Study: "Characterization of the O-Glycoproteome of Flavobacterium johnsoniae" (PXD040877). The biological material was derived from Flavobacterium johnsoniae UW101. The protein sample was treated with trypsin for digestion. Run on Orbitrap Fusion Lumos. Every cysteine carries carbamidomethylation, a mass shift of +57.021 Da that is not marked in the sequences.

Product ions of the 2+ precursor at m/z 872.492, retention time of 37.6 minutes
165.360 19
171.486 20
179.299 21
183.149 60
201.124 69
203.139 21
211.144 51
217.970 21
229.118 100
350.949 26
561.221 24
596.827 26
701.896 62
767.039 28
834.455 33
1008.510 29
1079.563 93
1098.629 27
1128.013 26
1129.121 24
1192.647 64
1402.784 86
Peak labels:
y9: 1079.563
y10: 1192.647
y10(2+): 596.827
y12: 1402.784
y12(2+): 701.896
b2: 229.118
a2: 201.124
internal IP-CO: 183.149
internal IP: 211.144
Candidate peptides:
1) DIIPIIASNTHFFKK, 0.90
Chemical formula: C83H130N20O21 | Calculated monoisotopic mass: 1742.9719 Da | Bonds covered: 4 of 14 | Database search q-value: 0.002 | Protein: Uncharacterized protein (Fjoh_2067, A5FI73) | Residues: 213-227 | Stretches of unproven order: D1-I2, P4-I5, A7-K15